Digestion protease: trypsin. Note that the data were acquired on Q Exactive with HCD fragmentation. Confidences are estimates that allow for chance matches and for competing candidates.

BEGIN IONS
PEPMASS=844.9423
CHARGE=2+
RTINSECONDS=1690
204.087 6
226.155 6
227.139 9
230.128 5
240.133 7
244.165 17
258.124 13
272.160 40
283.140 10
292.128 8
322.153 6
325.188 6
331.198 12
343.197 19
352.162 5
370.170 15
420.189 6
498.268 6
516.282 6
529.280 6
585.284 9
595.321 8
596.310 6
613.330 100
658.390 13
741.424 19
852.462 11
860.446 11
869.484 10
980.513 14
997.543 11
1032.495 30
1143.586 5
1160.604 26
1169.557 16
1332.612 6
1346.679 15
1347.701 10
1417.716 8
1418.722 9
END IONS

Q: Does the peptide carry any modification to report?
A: None to report.

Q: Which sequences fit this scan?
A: TAVAWYQQKPGQSPK - 99%

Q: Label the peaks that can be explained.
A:
244.165: y_2
331.198: y_3
516.282: y_5
613.330: y_6
741.424: y_7
869.484: y_8
997.543: y_9
1160.604: y_10
1346.679: y_11
1417.716: y_12
272.160: b_3
343.197: b_4
529.280: b_5
226.155: y_2-H2O
227.139: y_2-NH3
498.268: y_5-H2O
595.321: y_6-H2O
852.462: y_8-NH3
980.513: y_9-NH3
1143.586: y_10-NH3
325.188: b_4-H2O
230.128: AW-CO internal
258.124: AW internal
283.140: PGQ internal
292.128: YQ internal
370.170: PGQS internal
420.189: YQQ internal
1418.722: y_12 13C

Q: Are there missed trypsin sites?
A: There are none.